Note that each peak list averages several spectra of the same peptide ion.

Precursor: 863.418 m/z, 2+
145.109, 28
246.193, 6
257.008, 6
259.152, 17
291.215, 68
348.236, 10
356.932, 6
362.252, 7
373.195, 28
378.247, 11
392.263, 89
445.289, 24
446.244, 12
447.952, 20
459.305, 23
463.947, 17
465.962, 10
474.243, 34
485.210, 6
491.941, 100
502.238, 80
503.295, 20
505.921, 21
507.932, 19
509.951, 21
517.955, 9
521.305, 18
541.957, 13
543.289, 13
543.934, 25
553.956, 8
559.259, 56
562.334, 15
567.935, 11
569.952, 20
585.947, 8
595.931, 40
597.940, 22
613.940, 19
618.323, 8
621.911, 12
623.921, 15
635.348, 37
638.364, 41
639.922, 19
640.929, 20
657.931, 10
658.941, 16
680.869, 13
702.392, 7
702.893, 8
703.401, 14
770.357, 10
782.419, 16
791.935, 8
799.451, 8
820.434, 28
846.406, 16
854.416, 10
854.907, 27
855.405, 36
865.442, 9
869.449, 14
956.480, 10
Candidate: (+144.10)-NNEGPNSSFNETK(+144.10) [99%]
Modified residues: an iTRAQ 4-plex tag on the N-terminus and an iTRAQ 4-plex tag on K13
Formula: C66[13C]6H112N20[15N]2O27
Intensity explained: 44%
Bond coverage: 11 of 12
Order not shown by the fragments: P5-N6
Fragment assignments:
* 392.263 = y(2)
* 502.238 = b(3)
* 291.215 = y(1)
* 559.259 = b(4)
* 635.348 = y(4)
* 855.405 = precursor-NH3 2+ iso1
* 474.243 = a(3)
* 145.109 = intact tag
* 373.195 = b(2)
* 854.907 = precursor-NH3 2+
* 503.295 = y(3)-H2O
* 521.305 = y(3)
* 259.152 = b(1)
* 782.419 = y(5)
* 869.449 = y(6)
* 956.480 = y(7)
* 770.357 = b(6)
* 854.416 = precursor-H2O 2+
* 618.323 = y(4)-NH3
* 485.210 = b(3)-NH3

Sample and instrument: The sample analysed here came from Plasmodium falciparum. Precursor fragmentation: HCD.